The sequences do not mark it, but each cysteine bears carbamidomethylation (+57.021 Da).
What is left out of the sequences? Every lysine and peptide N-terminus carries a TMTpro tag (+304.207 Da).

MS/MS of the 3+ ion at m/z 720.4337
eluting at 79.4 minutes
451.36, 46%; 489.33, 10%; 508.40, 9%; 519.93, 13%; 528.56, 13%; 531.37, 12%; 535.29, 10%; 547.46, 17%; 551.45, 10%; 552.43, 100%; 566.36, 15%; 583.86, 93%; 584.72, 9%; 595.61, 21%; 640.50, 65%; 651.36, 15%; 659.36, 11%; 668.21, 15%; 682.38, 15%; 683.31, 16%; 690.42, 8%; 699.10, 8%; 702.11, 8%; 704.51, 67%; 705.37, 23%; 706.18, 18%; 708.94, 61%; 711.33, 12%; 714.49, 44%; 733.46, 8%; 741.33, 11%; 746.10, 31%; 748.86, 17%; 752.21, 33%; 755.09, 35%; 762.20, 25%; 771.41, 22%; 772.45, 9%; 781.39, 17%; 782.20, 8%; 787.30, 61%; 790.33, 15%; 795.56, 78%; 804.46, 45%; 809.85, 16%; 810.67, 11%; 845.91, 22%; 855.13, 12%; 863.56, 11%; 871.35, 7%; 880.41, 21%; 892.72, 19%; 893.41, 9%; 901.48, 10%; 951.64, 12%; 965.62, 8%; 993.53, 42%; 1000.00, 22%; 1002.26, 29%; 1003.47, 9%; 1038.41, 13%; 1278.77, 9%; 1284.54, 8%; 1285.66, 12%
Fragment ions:
y1: 451.36
y2: 552.43
y3: 651.36
y4: 752.21
y5: 880.41
y6: 993.53
y12 2+: 871.35
b2: 531.37
b4: 741.33
b5: 901.48
b6: 1038.41
b6 2+: 519.93
b7 2+: 583.86
b8 2+: 640.50
b9 2+: 704.51
b10 2+: 755.09
b11 2+: 804.46
b12 2+: 855.13
y2-NH3: 535.29
b10-H2O 2+: 746.10
b11-H2O 2+: 795.56
p-H2O 3+: 714.49
Proposed peptide: LIPLCHQLQTVTK (confidence 0.99)
Mass error: -0.0 ppm; Bonds covered: 11 of 12; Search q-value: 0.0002; Protein's organism: Homo sapiens; Measured neutral mass: 2158.279 Da

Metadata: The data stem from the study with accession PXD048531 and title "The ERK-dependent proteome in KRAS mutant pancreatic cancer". The sample was taken from Homo sapiens. The study maps ERK-dependent protein and phosphosite changes in KRAS mutant pancreatic cancer cell lines treated with the selective ERK1/2 inhibitor SCH772984 or DMSO for 1 and 24 h. Each cell line forms one TMTpro 16-plex set (quadruplicates per condition and time), fractionated by high-pH reversed phase and analysed for global proteome and Fe-NTA/TiO2-enriched phosphoproteome. Conditions of this sample: material: cultured cells; health: pancreatic ductal adenocarcinoma (KRAS mutant); extract: total peptides (global proteome); multiplexed conditions: SCH772984 1 uM vs vehicle (DMSO), 1 h and 24 h; fraction: 8. Proteins were subjected to digestion with trypsin. The spectra come from Orbitrap Fusion Lumos, and fragmentation was by CID. Fragments were measured at unit resolution, so match them within 0.5 m/z.